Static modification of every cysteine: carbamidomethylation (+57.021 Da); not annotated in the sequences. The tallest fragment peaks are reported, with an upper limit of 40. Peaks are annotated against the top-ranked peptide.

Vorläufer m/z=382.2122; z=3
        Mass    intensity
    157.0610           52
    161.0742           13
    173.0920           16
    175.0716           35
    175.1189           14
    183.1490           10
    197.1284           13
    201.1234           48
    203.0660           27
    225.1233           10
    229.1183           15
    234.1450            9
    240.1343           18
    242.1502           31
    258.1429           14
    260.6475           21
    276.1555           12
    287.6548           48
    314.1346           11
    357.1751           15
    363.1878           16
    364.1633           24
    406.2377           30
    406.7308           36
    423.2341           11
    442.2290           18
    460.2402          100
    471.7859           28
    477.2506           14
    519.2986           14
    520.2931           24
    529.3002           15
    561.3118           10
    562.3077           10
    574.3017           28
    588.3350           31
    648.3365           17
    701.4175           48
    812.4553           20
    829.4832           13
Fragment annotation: 276.1555 [y2], 363.1878 [y3], 460.2402 [y4], 588.3350 [y5], 701.4175 [y6], 829.4832 [y7], 471.7859 [y8++], 529.3002 [y9++], 203.0660 [b2], 258.1429 [y2-H2O], 173.0920 [y3-H2O++], 442.2290 [y4-H2O], 812.4553 [y7-NH3], 406.2377 [y7-H2O++], 406.7308 [y7-NH3++], 520.2931 [y9-H2O++], 175.0716 [a2], 201.1234 [internal DL-CO], 229.1183 [internal DL], 242.1502 [internal LQ], 314.1346 [internal PSE], 357.1751 [internal DLQ]
Possible sequences: {"SDLQIKPSEK": 0.99}
Mods: none; Molecular formula: C49H85N13O18; Precursor error: +1.1 ppm; Protein match: Valine--tRNA ligase (valS, O67411); Location: 1029-1038; Species: Aquifex aeolicus; Measured neutral mass: 1143.615 Da; Order not shown by the fragments: E9-K10

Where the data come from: Sampled organism(s): Aquifex aeolicus. Recorded for this sample: strain: VF5; material: cells; medium: SME mineral medium with thiosulfate under H2/CO2; time: late exponential phase; extract: total protein extract (5% SDS), S-Trap digestion. Enzymatic digestion was performed using trypsin. Fragment spectra were generated by HCD and measured on Q Exactive.